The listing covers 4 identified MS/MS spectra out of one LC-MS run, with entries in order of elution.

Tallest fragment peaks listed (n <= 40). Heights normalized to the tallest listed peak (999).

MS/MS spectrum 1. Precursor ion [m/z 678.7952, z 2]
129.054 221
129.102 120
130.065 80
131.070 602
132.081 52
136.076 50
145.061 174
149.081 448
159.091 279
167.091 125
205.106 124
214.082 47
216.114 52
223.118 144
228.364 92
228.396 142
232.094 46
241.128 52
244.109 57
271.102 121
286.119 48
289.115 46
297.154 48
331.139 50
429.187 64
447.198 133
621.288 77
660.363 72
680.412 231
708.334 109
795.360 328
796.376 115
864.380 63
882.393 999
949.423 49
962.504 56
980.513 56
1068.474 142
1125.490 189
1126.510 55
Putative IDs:
  SGSGWSSSRGPYE (confidence 0.99)
Modified residues: none | Formula: C57H81N17O22 | Intensity explained: 48% | Cleavages seen: 8 of 12 | Protein match: Hornerin (HRNR, Q86YZ3) | Observed mass: 1355.576 Da
Fragment matches:
136.076 → Y immonium
145.061 → b2
159.091 → W immonium
214.082 → b3-H2O
216.114 → int GW-CO
232.094 → b3
244.109 → int GW
271.102 → b4-H2O
289.115 → b4
331.139 → int SGW
621.288 → y5
708.334 → y6
795.360 → y7
864.380 → y8-H2O
882.393 → y8
949.423 → b10
1068.474 → y9
1125.490 → y10

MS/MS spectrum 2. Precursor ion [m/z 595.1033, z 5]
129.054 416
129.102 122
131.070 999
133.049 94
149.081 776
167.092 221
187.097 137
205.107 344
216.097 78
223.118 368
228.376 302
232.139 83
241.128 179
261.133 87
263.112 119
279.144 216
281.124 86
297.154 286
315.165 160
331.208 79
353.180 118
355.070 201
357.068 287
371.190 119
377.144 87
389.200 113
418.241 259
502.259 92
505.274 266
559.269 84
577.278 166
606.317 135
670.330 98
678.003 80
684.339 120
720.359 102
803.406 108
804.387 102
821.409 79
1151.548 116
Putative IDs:
  LSADKLSSNHYKYPASAQSVTNTSSVGR as its M+3 isotope (confidence 0.90)
Modified residues: none | Formula: C126H202N38O45 | Intensity explained: 15% | Cleavages seen: 7 of 27 | Protein match: Isoform 2 of Actin filament-associated protein 1 (AFAP1, Q8N556-2) | Observed mass: 2970.480 Da (M+3 peak)
Fragment matches:
232.139 → y2
331.208 → y3
418.241 → y4
505.274 → y5
606.317 → y6
720.359 → y7
803.406 → y8-H2O
804.387 → y8-NH3
821.409 → y8

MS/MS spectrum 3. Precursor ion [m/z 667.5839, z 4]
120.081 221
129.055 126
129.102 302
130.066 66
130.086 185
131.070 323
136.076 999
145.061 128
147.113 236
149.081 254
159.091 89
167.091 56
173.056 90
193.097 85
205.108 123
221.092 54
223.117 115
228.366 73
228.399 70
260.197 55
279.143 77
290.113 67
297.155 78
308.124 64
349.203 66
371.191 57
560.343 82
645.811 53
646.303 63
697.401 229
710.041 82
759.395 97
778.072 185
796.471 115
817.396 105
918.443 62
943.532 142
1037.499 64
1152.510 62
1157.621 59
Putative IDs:
  N[Deamidated]GYGFINRNDTKEDVFVHQTAIK (confidence 0.95)
Modified residues: deamidation on N1 | Formula: C118H179N33O38 | Intensity explained: 64% | Cleavages seen: 12 of 22 | Observed mass: 2666.306 Da
Fragment matches:
120.081 → F immonium
129.102 → y1-H2O
130.086 → y1-NH3
136.076 → Y immonium
145.061 → a2
147.113 → y1
173.056 → b2
193.097 → int GY-CO
221.092 → int GY
260.197 → y2
308.124 → a3
349.203 → y6 2+
560.343 → y5
697.401 → y6
710.041 → y18 3+
778.072 → y20 3+
796.471 → y7
943.532 → y8
1037.499 → b9
1152.510 → b10
1157.621 → y10

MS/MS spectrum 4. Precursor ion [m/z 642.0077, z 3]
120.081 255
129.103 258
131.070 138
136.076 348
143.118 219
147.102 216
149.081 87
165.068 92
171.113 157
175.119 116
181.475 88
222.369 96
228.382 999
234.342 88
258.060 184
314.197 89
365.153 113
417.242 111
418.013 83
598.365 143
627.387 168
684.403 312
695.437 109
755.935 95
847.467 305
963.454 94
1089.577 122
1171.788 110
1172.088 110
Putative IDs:
  GLM[Oxidation]GPFSKEIYGPILER as its M+1 isotope (confidence 0.98)
Modified residues: oxidation on M3 | Formula: C88H139N21O25S | Intensity explained: 43% | Cleavages seen: 8 of 16 | Protein match: Alpha-aminoadipic semialdehyde synthase, mitochondrial (AASS, Q9UDR5) | Observed mass: 1923.001 Da (M+1 peak)
Fragment matches:
120.081 → F immonium
136.076 → Y immonium
143.118 → a2
171.113 → b2
175.119 → y1
314.197 → y5 2+
417.242 → y3
627.387 → y5
684.403 → y6
847.467 → y7
963.454 → b9
1089.577 → y9

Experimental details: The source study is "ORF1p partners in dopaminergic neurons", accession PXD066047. The study's record names Homo sapiens and Mus musculus. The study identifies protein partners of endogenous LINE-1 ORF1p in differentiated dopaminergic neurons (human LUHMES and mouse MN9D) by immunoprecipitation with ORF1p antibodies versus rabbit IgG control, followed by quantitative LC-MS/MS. Conditions of this sample: material: differentiated dopaminergic neurons. Enzymatic digestion was performed using trypsin. Spectra were recorded on Orbitrap Exploris 480 using HCD fragmentation.